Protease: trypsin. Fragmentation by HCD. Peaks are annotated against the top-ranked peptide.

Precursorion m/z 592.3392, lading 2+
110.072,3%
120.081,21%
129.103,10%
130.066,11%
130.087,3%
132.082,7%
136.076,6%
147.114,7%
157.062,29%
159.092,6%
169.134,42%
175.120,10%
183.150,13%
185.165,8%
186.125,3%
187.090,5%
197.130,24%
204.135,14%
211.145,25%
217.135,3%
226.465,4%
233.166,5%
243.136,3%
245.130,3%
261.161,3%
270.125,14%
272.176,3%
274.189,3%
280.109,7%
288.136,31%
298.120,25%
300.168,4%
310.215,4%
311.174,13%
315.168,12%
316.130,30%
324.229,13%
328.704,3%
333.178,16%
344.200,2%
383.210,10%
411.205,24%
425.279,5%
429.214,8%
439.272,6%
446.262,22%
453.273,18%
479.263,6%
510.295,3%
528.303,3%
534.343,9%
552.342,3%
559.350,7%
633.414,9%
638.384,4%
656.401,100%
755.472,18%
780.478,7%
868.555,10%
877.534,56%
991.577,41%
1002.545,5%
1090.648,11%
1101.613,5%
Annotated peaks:
y6: 656.401
VP-CO internal: 169.134
a2: 288.136
b2: 316.130
PL internal: 211.145
b2-H2O: 298.120
VP internal: 197.130
b3-H2O: 411.205
y4: 446.262
y7: 755.472
PLLE internal: 453.273
y3: 333.178
y2: 204.135
PLL internal: 324.229
PL-CO internal: 183.150
y3-H2O: 315.168
y8: 868.555
y1-H2O: 129.103
b3: 429.214
y1: 147.114
y5: 559.350
W immonium: 159.092
LVP internal: 310.215
y6-H2O: 638.384
y1-NH3: 130.087
PLLEG internal: 510.295
y6++: 328.704
LE internal: 243.136
y2-H2O: 186.125
Candidate sequences:
1. EWLVPLLEGK 0.99
Modified residues: none; Chemical formula: C57H90N12O15; Calculated mass: 1182.6649 Da; Precursor error: -0.9 ppm; Backbone bonds with an ion: 8 of 9; Residues the ladder does not order: E1-W2